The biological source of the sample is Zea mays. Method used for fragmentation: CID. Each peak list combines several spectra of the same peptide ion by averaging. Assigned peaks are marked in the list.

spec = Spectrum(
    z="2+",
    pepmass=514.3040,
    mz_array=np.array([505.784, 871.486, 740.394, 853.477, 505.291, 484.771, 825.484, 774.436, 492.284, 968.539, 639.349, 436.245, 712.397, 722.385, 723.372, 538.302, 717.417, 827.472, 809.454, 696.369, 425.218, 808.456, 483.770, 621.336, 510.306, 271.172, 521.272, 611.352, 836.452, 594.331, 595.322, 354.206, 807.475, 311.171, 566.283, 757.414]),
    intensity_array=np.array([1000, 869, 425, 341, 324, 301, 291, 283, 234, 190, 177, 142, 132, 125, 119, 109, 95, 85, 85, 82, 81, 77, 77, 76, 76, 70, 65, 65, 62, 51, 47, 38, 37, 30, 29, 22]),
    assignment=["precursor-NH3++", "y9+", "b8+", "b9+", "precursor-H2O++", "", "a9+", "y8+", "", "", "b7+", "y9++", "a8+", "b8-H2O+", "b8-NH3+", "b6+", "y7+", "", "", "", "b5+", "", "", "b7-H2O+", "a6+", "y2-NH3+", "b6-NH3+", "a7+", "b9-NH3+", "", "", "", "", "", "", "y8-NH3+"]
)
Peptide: RPGGGITTLR
Posterior probability: 99%
Theoretical neutral mass: 1026.5934 Da; Share of listed intensity explained: 78%; From protein: Phosphoenolpyruvate carboxylase 1 (PEP1, P04711); Location: 764-773; Taxon: Zea mays; Order not shown by the fragments: none